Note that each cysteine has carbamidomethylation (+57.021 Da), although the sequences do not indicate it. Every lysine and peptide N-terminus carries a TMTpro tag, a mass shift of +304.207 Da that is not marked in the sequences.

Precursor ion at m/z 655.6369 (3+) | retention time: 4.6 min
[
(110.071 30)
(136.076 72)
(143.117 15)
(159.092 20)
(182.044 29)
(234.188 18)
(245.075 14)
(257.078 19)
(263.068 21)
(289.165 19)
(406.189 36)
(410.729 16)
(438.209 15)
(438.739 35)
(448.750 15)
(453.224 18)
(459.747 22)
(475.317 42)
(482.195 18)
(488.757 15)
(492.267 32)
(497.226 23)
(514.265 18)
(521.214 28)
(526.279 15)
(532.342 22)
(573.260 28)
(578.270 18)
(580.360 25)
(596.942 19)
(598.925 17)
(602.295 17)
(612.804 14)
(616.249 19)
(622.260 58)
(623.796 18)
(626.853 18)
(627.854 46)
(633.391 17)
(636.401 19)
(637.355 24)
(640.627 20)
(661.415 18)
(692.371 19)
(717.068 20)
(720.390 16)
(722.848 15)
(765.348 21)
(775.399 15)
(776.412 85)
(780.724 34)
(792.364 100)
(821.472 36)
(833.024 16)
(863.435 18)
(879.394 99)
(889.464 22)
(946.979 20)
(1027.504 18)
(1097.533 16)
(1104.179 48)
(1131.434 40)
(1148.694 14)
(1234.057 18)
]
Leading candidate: GLGEDM[Oxidation]YSGITDCAR - 99%
Modifications: oxidation on M6; Calculated mass: 1963.8940 Da; Error: -2.6 ppm; Matched intensity: 32%; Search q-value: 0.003; Taxon: Homo sapiens; Measured neutral mass: 1963.889 Da
Fragment annotation:
  136.08 imm Y
  406.19 y(3)
  475.32 b(2)
  521.21 y(4)
  532.34 b(3)
  622.26 y(5)
  776.41 b(5)
  792.36 y(7)
  879.39 y(8)

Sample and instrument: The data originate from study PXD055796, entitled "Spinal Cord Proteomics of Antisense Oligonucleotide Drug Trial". The sample was taken from Homo sapiens. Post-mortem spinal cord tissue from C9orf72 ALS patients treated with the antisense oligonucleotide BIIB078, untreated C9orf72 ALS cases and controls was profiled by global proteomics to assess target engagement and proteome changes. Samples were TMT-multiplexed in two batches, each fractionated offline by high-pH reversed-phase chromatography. The sample was digested using trypsin. These are HCD spectra acquired on Orbitrap Astral.